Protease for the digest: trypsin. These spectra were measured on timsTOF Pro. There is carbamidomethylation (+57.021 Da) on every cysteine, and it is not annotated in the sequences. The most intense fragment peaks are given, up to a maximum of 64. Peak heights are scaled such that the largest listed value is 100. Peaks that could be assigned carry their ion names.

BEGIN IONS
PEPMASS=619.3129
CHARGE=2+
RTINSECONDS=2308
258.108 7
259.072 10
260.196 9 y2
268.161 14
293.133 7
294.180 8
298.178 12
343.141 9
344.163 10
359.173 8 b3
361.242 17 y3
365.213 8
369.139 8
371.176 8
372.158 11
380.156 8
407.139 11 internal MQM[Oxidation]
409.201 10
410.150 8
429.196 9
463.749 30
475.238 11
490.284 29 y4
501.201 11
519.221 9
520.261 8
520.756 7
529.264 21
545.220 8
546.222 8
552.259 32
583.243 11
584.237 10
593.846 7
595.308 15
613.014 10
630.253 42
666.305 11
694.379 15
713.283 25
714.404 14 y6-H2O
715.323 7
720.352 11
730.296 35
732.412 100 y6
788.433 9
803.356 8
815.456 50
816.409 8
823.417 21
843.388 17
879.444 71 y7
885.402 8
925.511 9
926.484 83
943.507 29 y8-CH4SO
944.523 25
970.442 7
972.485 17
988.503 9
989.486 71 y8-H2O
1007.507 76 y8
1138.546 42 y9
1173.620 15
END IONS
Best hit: VMQM[Oxidation]LEETIK
Probability correct: 0.99
Elemental formula: C52H92N12O18S2
Theoretical neutral mass: 1236.6094 Da
Bond coverage: 7 of 9
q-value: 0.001
Neutral mass: 1236.611 Da
Order not shown by the fragments: L5-E6, I9-K10